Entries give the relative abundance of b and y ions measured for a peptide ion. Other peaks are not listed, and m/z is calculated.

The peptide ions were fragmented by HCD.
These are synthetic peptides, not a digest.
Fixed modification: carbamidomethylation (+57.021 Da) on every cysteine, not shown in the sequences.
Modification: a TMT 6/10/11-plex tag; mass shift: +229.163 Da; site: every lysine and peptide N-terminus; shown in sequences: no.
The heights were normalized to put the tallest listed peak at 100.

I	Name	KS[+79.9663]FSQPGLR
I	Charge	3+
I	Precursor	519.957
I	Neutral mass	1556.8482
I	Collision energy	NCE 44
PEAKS
peak 175.119 100 (y1+)
peak 221.642 3 (y4++)
peak 288.203 4 (y2+)
peak 294.218 26 (b1++)
peak 345.224 6 (y3+)
peak 377.717 6 (b2++)
peak 442.277 54 (y4+)
peak 451.251 3 (b3++)
peak 494.767 2 (b4++)
peak 570.336 7 (y5+)
peak 587.428 3 (b1+)
peak 657.368 15 (y6+)
peak 804.436 12 (y7+)
END

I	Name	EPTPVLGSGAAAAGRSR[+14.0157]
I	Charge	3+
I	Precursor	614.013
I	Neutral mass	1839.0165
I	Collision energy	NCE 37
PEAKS
peak 189.135 11 (y1+)
peak 276.167 4 (y2+)
peak 280.667 7 (y5++)
peak 316.185 5 (y6++)
peak 351.704 12 (y7++)
peak 359.213 100 (b1+)
peak 387.222 5 (y8++)
peak 415.733 9 (y9++)
peak 456.266 6 (b2+)
peak 459.249 9 (y10++)
peak 487.760 16 (y11++)
peak 489.289 9 (y4+)
peak 544.302 21 (y12++)
peak 557.313 83 (b3+)
peak 560.326 10 (y5+)
peak 631.363 12 (y6+)
peak 642.363 42 (y14++)
peak 692.886 6 (y15++)
peak 702.401 12 (y7+)
peak 741.413 81 (y16++)
peak 753.434 91 (b5+)
peak 773.438 4 (y8+)
peak 826.452 11 (b16++)
peak 830.459 9 (y9+)
peak 866.518 15 (b6+)
peak 917.491 8 (y10+)
peak 923.540 5 (b7+)
peak 974.513 21 (y11+)
peak 1067.593 4 (b9+)
peak 1087.597 7 (y12+)
peak 1283.718 4 (y14+)
END

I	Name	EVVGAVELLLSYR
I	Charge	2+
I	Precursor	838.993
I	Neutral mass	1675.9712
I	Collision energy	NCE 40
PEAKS
peak 175.119 50 (y1+)
peak 338.182 7 (y2+)
peak 359.213 100 (b1+)
peak 425.214 12 (y3+)
peak 458.281 63 (b2+)
peak 538.298 10 (y4+)
peak 557.350 28 (b3+)
peak 614.371 25 (b4+)
peak 651.382 5 (y5+)
peak 685.408 45 (b5+)
peak 764.466 18 (y6+)
peak 784.477 29 (b6+)
peak 893.509 9 (y7+)
peak 913.519 59 (b7+)
peak 1026.603 35 (b8+)
peak 1120.636 31 (y10+)
peak 1139.687 11 (b9+)
peak 1219.704 27 (y11+)
peak 1318.773 20 (y12+)
END

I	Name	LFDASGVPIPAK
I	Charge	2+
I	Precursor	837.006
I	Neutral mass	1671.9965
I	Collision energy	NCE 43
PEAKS
peak 343.254 30 (b1+)
peak 376.276 33 (y1+)
peak 447.313 6 (y2+)
peak 490.323 11 (b2+)
peak 544.366 100 (y3+)
peak 605.350 52 (b3+)
peak 657.450 4 (y4+)
peak 676.387 11 (b4+)
peak 754.502 20 (y5+)
peak 763.419 15 (b5+)
peak 820.440 41 (b6+)
peak 919.509 24 (b7+)
peak 1016.561 3 (b8+)
peak 1068.661 2 (y9+)
peak 1129.646 3 (b9+)
END

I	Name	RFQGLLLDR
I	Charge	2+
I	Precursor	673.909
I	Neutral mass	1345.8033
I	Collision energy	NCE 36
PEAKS
peak 175.119 100 (y1+)
peak 290.146 4 (y2+)
peak 359.714 2 (b4++)
peak 386.271 11 (b1+)
peak 403.230 2 (y3+)
peak 416.256 6 (b5++)
peak 472.798 12 (b6++)
peak 516.314 4 (y4+)
peak 529.340 8 (b7++)
peak 586.853 28 (b8++)
peak 661.398 2 (b3+)
peak 686.420 4 (y6+)
peak 718.420 2 (b4+)
peak 814.478 14 (y7+)
peak 831.504 6 (b5+)
peak 944.588 8 (b6+)
peak 961.547 19 (y8+)
peak 1057.672 4 (b7+)
peak 1172.699 61 (b8+)
END

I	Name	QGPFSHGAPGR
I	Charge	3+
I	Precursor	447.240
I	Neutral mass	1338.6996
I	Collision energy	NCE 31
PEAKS
peak 175.119 7 (y1+)
peak 297.659 31 (y6++)
peak 329.193 18 (y3+)
peak 341.175 7 (y7++)
peak 358.229 9 (b1+)
peak 400.230 12 (y4+)
peak 415.250 47 (b2+)
peak 442.235 9 (b6++)
peak 457.252 100 (y5+)
peak 463.236 2 (y9++)
peak 470.746 15 (b7++)
peak 491.746 5 (y10++)
peak 506.264 7 (b8++)
peak 512.303 3 (b3+)
peak 583.301 2 (b10++)
peak 594.311 23 (y6+)
peak 659.371 35 (b4+)
peak 681.343 15 (y7+)
peak 746.403 54 (b5+)
peak 828.411 5 (y8+)
peak 982.485 3 (y10+)
END